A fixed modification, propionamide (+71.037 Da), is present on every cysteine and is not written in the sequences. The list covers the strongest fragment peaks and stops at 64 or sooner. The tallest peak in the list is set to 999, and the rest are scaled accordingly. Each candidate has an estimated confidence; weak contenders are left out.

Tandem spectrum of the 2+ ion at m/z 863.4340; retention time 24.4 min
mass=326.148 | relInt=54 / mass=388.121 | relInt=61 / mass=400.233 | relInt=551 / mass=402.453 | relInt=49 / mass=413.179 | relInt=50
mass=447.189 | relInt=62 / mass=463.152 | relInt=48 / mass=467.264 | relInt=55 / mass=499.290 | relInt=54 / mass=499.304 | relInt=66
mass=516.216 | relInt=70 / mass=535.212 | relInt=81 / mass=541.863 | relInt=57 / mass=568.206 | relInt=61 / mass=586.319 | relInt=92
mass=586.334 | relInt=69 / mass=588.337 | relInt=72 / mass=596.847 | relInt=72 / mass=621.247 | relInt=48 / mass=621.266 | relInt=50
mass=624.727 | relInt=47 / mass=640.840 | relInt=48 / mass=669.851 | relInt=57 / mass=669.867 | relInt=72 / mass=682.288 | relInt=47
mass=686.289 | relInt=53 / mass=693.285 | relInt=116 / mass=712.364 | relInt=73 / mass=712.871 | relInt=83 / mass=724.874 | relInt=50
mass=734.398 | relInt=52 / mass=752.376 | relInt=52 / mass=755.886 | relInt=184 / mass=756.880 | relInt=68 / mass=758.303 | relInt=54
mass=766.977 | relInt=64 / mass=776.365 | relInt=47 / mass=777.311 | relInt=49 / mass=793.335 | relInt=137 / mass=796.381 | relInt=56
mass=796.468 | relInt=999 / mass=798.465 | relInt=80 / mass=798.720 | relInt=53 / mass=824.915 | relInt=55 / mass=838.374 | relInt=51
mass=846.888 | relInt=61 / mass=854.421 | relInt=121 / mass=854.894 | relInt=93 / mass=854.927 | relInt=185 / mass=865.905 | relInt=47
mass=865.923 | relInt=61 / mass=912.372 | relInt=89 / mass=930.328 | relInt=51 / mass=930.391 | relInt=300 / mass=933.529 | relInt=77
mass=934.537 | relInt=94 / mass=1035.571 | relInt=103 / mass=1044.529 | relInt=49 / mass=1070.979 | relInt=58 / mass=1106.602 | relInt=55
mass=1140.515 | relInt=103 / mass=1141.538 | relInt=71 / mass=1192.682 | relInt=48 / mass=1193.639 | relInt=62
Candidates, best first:
1. SQSSGSSATHPISVPGAR, 99%
PTMs: none | Elemental formula: C70H116N24O27 | Monoisotopic mass: 1724.8442 Da | Precursor error: +5.4 ppm | Intensity explained: 53% | Cleavages seen: 10 of 17 | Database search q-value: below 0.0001 | Protein: Insulin receptor substrate 2 (IRS2, Q9Y4H2) | Location: 306-323 | Protein's organism: Homo sapiens | Neutral mass: 1724.853 Da | Stretches of unproven order: S1-Q2, S4-G5, A8-T9, P11-I12, P15-A17
Fragment matches:
796.47: y_8
400.23: y_4
930.39: b_10
854.93: p-NH3^2
755.89: y_16^2
793.34: b_9
854.42: p-H2O^2
1140.52: b_12
912.37: b_10-H2O
712.87: y_15^2 isotope
933.53: y_9
712.36: y_15^2
586.33: y_6
499.30: y_5
447.19: b_5
467.26: y_9^2
621.25: b_7
776.37: b_17^2

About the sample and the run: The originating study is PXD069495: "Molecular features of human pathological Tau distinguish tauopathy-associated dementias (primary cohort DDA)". Organism(s): Homo sapiens. Conditions of this sample: material: cerebral cortex; clinical group: chronic traumatic encephalopathy; extract: sarkosyl-insoluble fraction. For digestion, trypsin was used. Mass spectrometer used: timsTOF Pro.